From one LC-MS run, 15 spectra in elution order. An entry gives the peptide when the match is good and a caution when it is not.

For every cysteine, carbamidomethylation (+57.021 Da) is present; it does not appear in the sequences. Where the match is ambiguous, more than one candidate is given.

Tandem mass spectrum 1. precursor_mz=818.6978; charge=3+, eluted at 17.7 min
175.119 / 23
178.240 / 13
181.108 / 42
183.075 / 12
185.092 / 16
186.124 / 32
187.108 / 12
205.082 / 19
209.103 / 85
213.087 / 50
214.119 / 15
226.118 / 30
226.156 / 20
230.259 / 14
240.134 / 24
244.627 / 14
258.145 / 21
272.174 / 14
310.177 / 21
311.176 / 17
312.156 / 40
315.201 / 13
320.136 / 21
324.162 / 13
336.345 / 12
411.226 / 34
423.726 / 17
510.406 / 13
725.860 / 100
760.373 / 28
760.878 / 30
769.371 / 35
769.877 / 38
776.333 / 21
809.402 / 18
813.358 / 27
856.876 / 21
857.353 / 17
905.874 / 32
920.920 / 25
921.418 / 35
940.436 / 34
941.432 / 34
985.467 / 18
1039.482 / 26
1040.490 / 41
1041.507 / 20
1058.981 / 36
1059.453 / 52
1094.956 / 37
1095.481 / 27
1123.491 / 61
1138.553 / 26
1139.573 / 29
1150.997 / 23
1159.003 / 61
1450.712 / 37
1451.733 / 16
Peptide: HAEFESQCAQYAADRREEEK - 90%
Chemical formula: C101H152N32O38S | Mass error: +2.0 ppm | Matched intensity: 26%
Labelled peaks: 181.108 a2, 209.103 b2, 258.145 y2-H2O, 320.136 b3-H2O, 423.726 y6++, 813.358 y13++, 920.920 y15++, 921.418 y15++ isotope, 1058.981 y17++, 1123.491 y18++, 1159.003 y19++

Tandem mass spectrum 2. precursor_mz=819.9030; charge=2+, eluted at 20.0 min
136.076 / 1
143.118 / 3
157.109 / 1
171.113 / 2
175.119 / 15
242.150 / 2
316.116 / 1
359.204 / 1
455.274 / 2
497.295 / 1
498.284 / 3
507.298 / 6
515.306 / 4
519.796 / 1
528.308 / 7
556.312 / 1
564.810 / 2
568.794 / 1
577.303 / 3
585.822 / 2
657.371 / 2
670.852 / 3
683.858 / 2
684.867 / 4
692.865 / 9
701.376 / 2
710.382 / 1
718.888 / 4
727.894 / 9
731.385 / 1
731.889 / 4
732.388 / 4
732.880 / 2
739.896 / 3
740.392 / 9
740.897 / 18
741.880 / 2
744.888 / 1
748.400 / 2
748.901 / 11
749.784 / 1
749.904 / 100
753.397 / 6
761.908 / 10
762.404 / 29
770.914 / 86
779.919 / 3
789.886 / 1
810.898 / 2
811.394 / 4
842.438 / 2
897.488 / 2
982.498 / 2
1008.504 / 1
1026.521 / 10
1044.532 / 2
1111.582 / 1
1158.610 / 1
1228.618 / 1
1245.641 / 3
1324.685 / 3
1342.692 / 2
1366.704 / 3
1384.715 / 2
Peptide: GLAEDVTRTT[Phospho]PSRR - 75%; or GLAEDVTRT[Phospho]TPSRR - 15%; or GLAEDVTRTTPS[Phospho]RR - 5%
The peaks do not settle the modification site.
Labelled peaks for the leading candidate: 143.118 a2, 157.109 y1-H2O, 171.113 b2, 175.119 y1, 242.150 b3, 316.116 int AED, 359.204 int TRT, 497.295 y4-H2O, 498.284 y4-NH3, 515.306 y4, 528.308 y9-H3PO4++, 585.822 y10-H3PO4++, 683.858 b13-H3PO4++, 770.914 prec-H3PO4++, 810.898 prec-H2O++, 811.394 prec-NH3++, 842.438 b8, 1026.521 b10-H3PO4, 1366.704 b13-H3PO4

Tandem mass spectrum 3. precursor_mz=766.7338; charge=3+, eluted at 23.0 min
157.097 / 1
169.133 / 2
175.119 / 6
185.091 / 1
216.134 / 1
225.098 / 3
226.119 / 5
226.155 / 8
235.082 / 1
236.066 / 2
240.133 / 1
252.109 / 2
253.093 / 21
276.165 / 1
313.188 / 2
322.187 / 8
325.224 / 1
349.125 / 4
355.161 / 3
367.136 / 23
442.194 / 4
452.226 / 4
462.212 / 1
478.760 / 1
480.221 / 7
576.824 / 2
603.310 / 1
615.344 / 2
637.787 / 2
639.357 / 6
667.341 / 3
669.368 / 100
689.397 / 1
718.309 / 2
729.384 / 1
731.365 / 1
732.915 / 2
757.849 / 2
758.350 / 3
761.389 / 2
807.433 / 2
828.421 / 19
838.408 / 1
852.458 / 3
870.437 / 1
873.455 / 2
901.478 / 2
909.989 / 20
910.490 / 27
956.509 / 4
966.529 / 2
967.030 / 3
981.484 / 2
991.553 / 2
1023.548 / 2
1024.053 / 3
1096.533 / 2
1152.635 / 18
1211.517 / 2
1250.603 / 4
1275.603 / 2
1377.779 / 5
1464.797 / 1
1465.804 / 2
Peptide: DHNIPQESPKPVKPQGELER - 99%
Chemical formula: C99H160N30O33 | Mass error: +1.4 ppm | Matched intensity: 59%
Labelled peaks: 157.097 int SP-CO, 175.119 y1, 185.091 int SP, 225.098 a2, 226.119 int PQ, 226.155 int PK, 235.082 b2-H2O, 252.109 int HN, 253.093 b2, 313.188 int SPK, 325.224 int KPV, 349.125 b3-H2O, 355.161 int PQE, 367.136 b3, 442.194 int PQES, 452.226 a4, 462.212 b4-H2O, 478.760 y8++, 480.221 b4, 576.824 y10++, 603.310 y5, 667.341 int PQESPK, 689.397 y12++, 731.365 y6, 732.915 y13++, 828.421 y7, 852.458 y15-H2O++, 901.478 y16-NH3++, 909.989 y16++, 910.490 y16++ isotope, 956.509 y8, 966.529 y17++, 967.030 y17++ isotope, 1023.548 y18++, 1024.053 y18++ isotope, 1152.635 y10, 1377.779 y12, 1464.797 y13, 1465.804 y13 isotope

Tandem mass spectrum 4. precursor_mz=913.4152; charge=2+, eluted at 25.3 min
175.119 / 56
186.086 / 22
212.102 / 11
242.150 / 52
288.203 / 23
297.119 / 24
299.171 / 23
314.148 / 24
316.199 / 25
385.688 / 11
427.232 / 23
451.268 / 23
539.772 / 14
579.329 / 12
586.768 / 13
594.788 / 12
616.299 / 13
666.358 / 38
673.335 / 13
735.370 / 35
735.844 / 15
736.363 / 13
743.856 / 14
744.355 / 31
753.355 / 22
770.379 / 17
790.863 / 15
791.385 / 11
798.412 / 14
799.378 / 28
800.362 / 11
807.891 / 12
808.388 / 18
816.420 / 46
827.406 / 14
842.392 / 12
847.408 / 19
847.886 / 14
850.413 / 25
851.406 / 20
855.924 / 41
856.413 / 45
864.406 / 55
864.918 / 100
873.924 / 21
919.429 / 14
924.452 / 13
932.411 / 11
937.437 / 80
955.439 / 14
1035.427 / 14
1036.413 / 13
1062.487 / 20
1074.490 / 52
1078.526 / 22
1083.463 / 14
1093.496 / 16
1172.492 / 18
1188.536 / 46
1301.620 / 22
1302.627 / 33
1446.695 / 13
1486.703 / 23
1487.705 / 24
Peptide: IQGQLNHSDS[Phospho]SQYIR - 90%; or IQGQLNHSDSS[Phospho]QYIR - 10%
The peaks do not settle the modification site.
Chemical formula: C73H117N24O29P | Mass error: +0.1 ppm | Matched intensity: 45%
Labelled peaks for the leading candidate: 175.119 y1, 242.150 b2, 288.203 y2, 299.171 b3, 314.148 int QGQ, 427.232 b4, 451.268 y3, 579.329 y4, 666.358 y5, 735.370 y6-H3PO4, 743.856 y13-H3PO4++, 807.891 y14-H3PO4++, 808.388 y14-H3PO4++ isotope, 850.413 y7-H3PO4, 937.437 y8-H3PO4, 1035.427 y8, 1062.487 b10-H3PO4, 1074.490 y9-H3PO4, 1172.492 y9, 1188.536 y10-H3PO4, 1301.620 y11-H3PO4, 1302.627 y11-H3PO4 isotope, 1486.703 y13-H3PO4, 1487.705 y13-H3PO4 isotope

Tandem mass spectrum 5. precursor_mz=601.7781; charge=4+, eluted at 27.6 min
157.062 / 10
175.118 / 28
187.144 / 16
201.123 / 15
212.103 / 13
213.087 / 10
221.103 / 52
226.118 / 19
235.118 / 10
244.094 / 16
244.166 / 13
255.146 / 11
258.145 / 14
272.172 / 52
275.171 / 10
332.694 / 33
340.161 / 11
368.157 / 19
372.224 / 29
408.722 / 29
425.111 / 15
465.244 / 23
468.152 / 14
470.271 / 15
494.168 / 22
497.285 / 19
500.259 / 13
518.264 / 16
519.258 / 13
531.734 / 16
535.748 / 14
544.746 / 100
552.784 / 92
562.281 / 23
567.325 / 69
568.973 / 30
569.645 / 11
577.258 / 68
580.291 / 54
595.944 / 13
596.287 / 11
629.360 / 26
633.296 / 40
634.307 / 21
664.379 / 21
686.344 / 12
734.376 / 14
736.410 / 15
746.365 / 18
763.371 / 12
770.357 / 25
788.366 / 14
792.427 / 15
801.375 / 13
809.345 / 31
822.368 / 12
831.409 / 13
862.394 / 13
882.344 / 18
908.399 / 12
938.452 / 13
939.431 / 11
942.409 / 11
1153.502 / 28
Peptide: KYSNSDNVETIPNSGHMEEPR - 90%
Chemical formula: C99H154N30O38S | Mass error: +3.0 ppm | Matched intensity: 16%
Labelled peaks: 175.118 y1, 255.146 y2-NH3, 272.172 y2, 577.258 y10++, 809.345 b7, 908.399 b8, 942.409 y8, 1153.502 y10

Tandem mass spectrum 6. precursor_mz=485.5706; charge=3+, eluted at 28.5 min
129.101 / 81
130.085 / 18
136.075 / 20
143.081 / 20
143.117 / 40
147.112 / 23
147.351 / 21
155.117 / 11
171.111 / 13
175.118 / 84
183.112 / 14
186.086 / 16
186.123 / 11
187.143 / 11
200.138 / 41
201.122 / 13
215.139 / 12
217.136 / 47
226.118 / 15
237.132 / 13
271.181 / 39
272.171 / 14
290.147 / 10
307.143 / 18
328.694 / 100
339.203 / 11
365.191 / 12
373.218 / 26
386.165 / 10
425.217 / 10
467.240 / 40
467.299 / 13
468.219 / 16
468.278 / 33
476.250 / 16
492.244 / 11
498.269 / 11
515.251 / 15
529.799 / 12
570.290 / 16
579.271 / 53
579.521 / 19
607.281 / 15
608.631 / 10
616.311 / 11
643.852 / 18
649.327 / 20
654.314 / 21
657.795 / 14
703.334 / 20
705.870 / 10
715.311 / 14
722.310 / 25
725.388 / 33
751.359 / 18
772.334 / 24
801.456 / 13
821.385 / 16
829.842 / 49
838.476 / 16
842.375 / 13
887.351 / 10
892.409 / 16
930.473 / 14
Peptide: NLSTFAVDGKDCK - 90%
Chemical formula: C61H99N17O22S | Mass error: +2.0 ppm | Matched intensity: 18%
Labelled peaks: 129.101 y1-H2O, 130.085 y1-NH3, 147.112 y1, 200.138 a2, 307.143 y2, 607.281 y5, 616.311 b6-H2O, 722.310 y6, 821.385 y7, 892.409 y8

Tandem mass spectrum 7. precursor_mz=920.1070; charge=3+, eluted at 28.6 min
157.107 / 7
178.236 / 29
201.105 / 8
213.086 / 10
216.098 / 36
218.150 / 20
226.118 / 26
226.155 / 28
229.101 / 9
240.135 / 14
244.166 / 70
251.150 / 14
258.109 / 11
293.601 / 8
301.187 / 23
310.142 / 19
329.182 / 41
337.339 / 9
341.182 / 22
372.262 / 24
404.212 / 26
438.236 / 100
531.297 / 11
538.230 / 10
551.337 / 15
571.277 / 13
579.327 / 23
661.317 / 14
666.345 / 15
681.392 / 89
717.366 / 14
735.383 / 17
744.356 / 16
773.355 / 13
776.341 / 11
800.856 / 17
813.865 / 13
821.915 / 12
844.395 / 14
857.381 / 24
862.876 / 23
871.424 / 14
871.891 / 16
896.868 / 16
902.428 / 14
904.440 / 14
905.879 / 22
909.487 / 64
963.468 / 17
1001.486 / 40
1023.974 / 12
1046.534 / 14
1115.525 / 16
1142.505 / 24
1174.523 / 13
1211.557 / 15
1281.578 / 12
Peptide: SGAILHSS[Phospho]PESTSHQLHPMPPDKPK - 70%; or SGAILHS[Phospho]SPESTSHQLHPMPPDKPK - 10%
The peaks do not settle the modification site.
Labelled peaks for the leading candidate: 216.098 b3, 226.155 y2-H2O, 244.166 y2, 301.187 a4, 310.142 int PPD, 329.182 b4, 341.182 int PDK, 372.262 y3, 438.236 int PPDK, 538.230 int PMPPD, 579.327 b6, 681.392 y6, 735.383 b8-H3PO4, 909.487 y8, 963.468 y17++, 1046.534 y9

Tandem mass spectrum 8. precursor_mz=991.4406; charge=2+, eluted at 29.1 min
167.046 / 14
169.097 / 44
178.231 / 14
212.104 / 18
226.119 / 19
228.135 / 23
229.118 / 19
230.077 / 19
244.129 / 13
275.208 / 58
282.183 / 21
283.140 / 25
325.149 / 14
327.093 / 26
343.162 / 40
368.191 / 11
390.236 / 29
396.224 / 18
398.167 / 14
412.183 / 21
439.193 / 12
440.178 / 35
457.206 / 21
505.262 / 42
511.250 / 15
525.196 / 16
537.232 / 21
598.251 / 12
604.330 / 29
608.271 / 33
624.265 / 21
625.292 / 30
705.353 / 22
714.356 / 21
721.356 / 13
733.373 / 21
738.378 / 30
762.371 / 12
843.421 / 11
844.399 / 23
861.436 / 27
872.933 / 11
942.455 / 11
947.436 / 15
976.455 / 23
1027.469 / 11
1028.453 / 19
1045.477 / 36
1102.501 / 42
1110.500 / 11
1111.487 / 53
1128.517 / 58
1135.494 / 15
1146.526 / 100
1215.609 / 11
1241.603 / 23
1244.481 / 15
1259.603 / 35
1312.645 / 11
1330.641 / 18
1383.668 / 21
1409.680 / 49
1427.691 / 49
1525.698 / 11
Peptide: GGIDNPAITS[Phospho]DQEVDDKK - 98%
Chemical formula: C78H129N22O36P | Mass error: -0.6 ppm | Matched intensity: 63%
Labelled peaks: 169.097 int PA, 212.104 int NP, 228.135 b3, 229.118 int ID, 230.077 int DN, 244.129 int DK, 275.208 y2, 282.183 int PAI, 283.140 int NPA, 325.149 b4-H2O, 343.162 b4, 390.236 y3, 396.224 int NPAI, 398.167 int DNPA, 439.193 b5-H2O, 440.178 b5-NH3, 457.206 b5, 505.262 y4, 537.232 b6-NH3, 604.330 y5, 608.271 b7-NH3, 625.292 b7, 714.356 y13-H3PO4++, 721.356 b8-NH3, 733.373 y6, 738.378 b8, 843.421 y7-H2O, 844.399 y7-NH3, 861.436 y7, 942.455 prec-H3PO4++, 976.455 y8, 1045.477 y9-H3PO4, 1146.526 y10-H3PO4, 1259.603 y11-H3PO4, 1330.641 y12-H3PO4, 1427.691 y13-H3PO4

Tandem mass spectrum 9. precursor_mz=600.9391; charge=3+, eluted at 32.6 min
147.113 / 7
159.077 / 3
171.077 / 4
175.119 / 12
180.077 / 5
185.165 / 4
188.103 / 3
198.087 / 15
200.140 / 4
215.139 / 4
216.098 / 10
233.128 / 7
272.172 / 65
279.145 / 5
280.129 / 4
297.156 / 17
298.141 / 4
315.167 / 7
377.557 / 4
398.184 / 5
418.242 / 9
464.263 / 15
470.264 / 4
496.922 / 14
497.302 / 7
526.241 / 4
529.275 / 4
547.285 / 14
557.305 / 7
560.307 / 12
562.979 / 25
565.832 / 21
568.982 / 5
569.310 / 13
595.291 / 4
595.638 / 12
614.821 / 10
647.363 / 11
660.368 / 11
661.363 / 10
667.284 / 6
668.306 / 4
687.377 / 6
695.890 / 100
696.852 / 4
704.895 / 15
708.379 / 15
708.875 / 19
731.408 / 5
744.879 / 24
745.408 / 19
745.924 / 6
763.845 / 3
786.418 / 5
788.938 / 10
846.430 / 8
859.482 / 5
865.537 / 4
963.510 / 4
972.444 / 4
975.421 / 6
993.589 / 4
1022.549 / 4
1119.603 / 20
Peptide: TRS[Phospho]LECQDALETAAR - 50%; or T[Phospho]RSLECQDALETAAR - 40%
The peaks do not settle the modification site.
Labelled peaks for the leading candidate: 175.119 y1, 418.242 y4, 529.275 y5-H2O, 547.285 y5, 569.310 b5-H3PO4, 660.368 y6, 667.284 b5, 731.408 y7, 846.430 y8

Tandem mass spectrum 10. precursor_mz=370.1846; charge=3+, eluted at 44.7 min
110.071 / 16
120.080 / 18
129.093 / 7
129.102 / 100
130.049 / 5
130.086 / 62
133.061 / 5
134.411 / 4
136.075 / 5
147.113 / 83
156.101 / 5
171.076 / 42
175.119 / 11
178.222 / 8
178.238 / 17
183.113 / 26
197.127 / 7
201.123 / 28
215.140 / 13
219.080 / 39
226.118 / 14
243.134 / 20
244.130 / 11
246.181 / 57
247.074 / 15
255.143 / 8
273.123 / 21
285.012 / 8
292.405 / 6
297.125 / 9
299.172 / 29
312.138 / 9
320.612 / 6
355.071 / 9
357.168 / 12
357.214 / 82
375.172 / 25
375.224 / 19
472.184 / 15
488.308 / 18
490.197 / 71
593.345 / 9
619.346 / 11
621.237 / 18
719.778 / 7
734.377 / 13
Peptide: DMKDMLEVK - 99%
Chemical formula: C46H81N11O16S2 | Mass error: +1.4 ppm | Matched intensity: 66%
Labelled peaks: 129.102 y1-H2O, 130.086 y1-NH3, 147.113 y1, 215.140 int LE-CO, 219.080 a2, 243.134 int LE, 244.130 int KD, 246.181 y2, 247.074 b2, 357.214 y3-H2O, 375.172 b3, 375.224 y3, 472.184 b4-H2O, 488.308 y4, 490.197 b4, 619.346 y5, 621.237 b5, 734.377 y6

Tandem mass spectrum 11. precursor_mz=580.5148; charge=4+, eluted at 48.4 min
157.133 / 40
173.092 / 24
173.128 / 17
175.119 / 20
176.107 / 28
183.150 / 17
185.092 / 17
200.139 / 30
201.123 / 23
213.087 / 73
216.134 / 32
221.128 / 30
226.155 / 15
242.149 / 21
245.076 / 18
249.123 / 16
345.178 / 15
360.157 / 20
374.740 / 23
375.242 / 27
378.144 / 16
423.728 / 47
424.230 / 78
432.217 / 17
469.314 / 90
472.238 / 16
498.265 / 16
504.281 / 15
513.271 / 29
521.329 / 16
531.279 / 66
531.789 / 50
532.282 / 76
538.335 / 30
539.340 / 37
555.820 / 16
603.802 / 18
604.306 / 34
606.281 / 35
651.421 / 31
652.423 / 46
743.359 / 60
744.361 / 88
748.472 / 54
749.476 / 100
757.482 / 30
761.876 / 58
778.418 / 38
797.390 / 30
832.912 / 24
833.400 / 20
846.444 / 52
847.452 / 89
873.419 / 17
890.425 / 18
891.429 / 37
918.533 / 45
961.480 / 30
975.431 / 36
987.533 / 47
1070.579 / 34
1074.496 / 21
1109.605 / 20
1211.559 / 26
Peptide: FTMDCAAPTIHVYEQHENR - 90%
Chemical formula: C99H147N29O32S2 | Mass error: +4.0 ppm | Matched intensity: 13%
Labelled peaks: 175.119 y1, 221.128 a2, 249.123 b2, 606.281 y9++, 761.876 y12++, 797.390 y13++, 832.912 y14++, 975.431 y7, 1074.496 y8, 1211.559 y9

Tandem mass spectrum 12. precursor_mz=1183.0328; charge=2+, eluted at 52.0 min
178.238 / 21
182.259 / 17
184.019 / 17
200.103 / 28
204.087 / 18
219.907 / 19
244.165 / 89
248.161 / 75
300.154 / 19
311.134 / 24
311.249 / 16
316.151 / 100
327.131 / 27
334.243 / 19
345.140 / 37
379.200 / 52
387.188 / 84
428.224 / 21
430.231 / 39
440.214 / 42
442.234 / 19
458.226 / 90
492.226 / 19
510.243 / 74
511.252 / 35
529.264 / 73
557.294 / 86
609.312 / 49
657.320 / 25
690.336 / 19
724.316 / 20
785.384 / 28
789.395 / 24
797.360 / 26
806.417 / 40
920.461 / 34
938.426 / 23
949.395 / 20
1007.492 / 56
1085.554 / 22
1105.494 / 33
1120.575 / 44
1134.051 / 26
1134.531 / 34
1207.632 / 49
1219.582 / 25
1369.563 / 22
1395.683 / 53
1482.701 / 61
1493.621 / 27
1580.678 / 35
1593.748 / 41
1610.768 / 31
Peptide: SDIAAAQQSGMSLSNS[Phospho]KVMMTK - 85%; or SDIAAAQQSGMSLS[Phospho]NSKVMMTK - 15%
The peaks do not settle the modification site.
Chemical formula: C92H162N27O37PS3 | Mass error: -0.6 ppm | Matched intensity: 64%
Labelled peaks for the leading candidate: 200.103 int AQ, 248.161 y2, 300.154 int DIA, 316.151 b3, 379.200 y3, 387.188 b4, 430.231 a5, 440.214 b5-H2O, 458.226 b5, 492.226 y4-H2O, 510.243 y4, 511.252 b6-H2O, 529.264 b6, 609.312 y5, 657.320 b7, 785.384 b8, 806.417 y7-H3PO4, 920.461 y8-H3PO4, 1007.492 y9-H3PO4, 1105.494 y9, 1120.575 y10-H3PO4, 1134.051 prec-H3PO4++, 1207.632 y11-H3PO4, 1395.683 y13-H3PO4, 1482.701 y14-H3PO4, 1580.678 y14, 1610.768 y15-H3PO4

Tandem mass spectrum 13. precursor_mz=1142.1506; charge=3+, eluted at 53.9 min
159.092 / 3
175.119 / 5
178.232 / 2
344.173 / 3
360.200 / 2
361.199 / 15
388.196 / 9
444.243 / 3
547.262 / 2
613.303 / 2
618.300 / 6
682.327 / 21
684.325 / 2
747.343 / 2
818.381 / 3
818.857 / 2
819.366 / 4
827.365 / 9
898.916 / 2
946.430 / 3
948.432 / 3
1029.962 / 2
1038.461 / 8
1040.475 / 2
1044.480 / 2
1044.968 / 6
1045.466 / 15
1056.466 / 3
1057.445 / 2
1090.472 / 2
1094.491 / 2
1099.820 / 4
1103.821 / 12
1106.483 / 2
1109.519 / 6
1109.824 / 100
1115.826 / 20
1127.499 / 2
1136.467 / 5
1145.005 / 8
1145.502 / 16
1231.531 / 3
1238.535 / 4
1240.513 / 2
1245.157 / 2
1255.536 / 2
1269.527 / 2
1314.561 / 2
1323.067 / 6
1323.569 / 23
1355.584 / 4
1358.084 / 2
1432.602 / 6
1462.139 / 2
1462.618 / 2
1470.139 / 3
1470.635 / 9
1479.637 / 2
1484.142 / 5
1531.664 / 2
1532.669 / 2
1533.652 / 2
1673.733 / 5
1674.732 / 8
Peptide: SGSRPQS[Phospho]PSGDAESRGDAAVYCYQAEAGEWR - 98%
Chemical formula: C138H207N44O55PS | Mass error: +2.6 ppm | Matched intensity: 47%
Labelled peaks: 159.092 Imm-W, 175.119 y1, 344.173 y2-NH3, 360.200 a4, 361.199 y2, 388.196 b4, 547.262 y4, 613.303 b6, 618.300 y5, 682.327 b7-H3PO4, 747.343 y6, 818.381 y7, 827.365 b17-H3PO4++, 946.430 y8, 1038.461 b11-H3PO4, 1044.968 y18++, 1045.466 y18++ isotope, 1109.519 y9, 1136.467 prec-NH3+++, 1145.005 y20++, 1145.502 y20++ isotope, 1238.535 b13-H3PO4, 1269.527 y10, 1314.561 y24-NH3++, 1323.067 y24++, 1432.602 y11, 1470.139 y27-H3PO4++, 1470.635 y27-H3PO4++ isotope, 1531.664 y12, 1532.669 y12 isotope, 1673.733 y14, 1674.732 y14 isotope

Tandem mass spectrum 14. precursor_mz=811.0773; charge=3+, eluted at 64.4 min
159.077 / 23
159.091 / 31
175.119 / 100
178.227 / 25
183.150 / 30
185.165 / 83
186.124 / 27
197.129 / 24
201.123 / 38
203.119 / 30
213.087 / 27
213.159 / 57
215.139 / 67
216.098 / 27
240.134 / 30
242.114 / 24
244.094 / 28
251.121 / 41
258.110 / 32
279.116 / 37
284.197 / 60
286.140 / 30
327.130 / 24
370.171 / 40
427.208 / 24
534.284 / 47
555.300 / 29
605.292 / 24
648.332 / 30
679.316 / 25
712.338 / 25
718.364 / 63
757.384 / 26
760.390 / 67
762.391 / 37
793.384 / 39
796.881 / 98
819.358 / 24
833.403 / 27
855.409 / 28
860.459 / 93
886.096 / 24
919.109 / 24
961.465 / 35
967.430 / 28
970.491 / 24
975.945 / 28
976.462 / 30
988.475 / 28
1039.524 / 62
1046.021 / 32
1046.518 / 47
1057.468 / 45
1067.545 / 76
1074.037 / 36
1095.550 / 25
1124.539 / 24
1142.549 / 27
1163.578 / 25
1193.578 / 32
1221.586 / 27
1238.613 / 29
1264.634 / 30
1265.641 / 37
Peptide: VIAINVNDPDAANYKDISDVER - 90%
Chemical formula: C104H167N29O38 | Mass error: +3.0 ppm | Matched intensity: 28%
Labelled peaks: 175.119 y1, 185.165 a2, 213.159 b2, 251.121 y4-NH3++, 258.110 int DAA, 284.197 b3, 327.130 int NDP, 605.292 y5, 718.364 y6, 796.881 y14++, 833.403 y7, 1124.539 y9, 1221.586 y10-NH3, 1238.613 y10

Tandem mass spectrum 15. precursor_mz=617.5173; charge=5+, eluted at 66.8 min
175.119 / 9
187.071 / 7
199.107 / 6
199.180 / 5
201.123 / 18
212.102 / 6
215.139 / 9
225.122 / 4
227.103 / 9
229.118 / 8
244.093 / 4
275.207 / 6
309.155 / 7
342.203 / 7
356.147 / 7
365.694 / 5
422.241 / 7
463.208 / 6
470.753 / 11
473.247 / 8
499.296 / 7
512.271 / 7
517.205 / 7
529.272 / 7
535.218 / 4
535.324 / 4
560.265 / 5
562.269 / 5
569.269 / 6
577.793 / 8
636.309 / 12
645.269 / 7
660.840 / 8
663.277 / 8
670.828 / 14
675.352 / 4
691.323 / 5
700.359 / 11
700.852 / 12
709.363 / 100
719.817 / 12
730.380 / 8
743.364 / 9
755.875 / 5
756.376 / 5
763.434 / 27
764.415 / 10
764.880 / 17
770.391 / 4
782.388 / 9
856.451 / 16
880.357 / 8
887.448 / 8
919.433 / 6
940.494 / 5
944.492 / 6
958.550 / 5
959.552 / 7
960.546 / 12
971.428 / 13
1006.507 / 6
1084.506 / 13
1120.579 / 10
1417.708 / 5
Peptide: GAGEGYQPPNIILDIQPGGNHVIEDSHKK - 90%
Chemical formula: C135H211N39O44 | Mass error: +0.9 ppm | Matched intensity: 54%
Labelled peaks: 187.071 int GE, 201.123 int LD-CO, 212.102 int PN, 229.118 int LD, 244.093 int GEG, 275.207 y2, 309.155 int PPN, 342.203 int ILD, 422.241 int PPNI, 463.208 int PGGNH, 473.247 y13+++, 499.296 y4, 517.205 b6-H2O, 535.218 b6, 535.324 int PPNII, 645.269 b7-H2O, 660.840 y12++, 663.277 b7, 700.359 y13-H2O++, 700.852 y13-NH3++, 709.363 y13++, 743.364 y6, 764.880 y14-NH3++, 856.451 y7, 887.448 y16++, 971.428 b10, 1084.506 b11, 1417.708 y13

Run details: Sample organism: Mus musculus. Sample details: strain: C57; material: sensorimotor cortex homogenate; treatment: alpha-synuclein preformed fibrils; time: 3 months post-injection; extract: phosphopeptide enrichment (PolyMAC). The sample was digested using trypsin. Instrument and fragmentation method: Orbitrap Fusion Lumos, HCD.